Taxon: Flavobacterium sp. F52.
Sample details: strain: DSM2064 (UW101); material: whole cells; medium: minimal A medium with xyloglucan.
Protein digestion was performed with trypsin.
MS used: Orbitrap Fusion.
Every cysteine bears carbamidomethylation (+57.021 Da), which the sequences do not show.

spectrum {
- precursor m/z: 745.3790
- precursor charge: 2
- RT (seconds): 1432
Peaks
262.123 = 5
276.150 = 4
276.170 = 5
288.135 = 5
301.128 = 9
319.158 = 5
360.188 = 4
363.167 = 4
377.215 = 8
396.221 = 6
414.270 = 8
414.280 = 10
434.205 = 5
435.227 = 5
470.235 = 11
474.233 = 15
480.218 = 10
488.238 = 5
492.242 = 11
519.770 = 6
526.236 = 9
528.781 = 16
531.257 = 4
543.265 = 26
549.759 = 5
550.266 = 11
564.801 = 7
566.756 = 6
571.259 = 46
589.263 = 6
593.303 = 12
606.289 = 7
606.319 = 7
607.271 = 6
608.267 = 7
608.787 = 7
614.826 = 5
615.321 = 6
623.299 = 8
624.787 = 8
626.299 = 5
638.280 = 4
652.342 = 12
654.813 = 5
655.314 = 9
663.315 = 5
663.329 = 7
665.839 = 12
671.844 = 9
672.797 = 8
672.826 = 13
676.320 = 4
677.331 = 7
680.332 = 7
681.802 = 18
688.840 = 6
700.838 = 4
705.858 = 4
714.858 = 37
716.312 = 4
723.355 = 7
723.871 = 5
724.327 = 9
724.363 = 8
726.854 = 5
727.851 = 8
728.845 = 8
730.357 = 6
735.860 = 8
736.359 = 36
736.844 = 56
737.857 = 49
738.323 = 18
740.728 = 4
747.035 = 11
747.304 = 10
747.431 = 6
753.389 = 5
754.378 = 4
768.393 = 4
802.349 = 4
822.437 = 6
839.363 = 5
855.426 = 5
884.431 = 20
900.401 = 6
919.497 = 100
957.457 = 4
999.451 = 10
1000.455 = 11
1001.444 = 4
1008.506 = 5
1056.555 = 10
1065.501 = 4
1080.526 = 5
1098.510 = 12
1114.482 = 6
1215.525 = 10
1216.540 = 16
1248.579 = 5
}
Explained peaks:
262.123,b2
363.167,b3
434.205,b4
519.770,y9-H2O++
528.781,y9++
543.265,a5
571.259,b5
606.319,y11-NH3++
614.826,y11++
652.342,y5
663.329,y12-NH3++
671.844,y12++
822.437,y7
919.497,y8
1056.555,y9
Ranked matches: {"FNTAHPAVNISYR": "99%"}
Calculated monoisotopic mass: 1488.7474 Da; Neutral mass: 1488.743 Da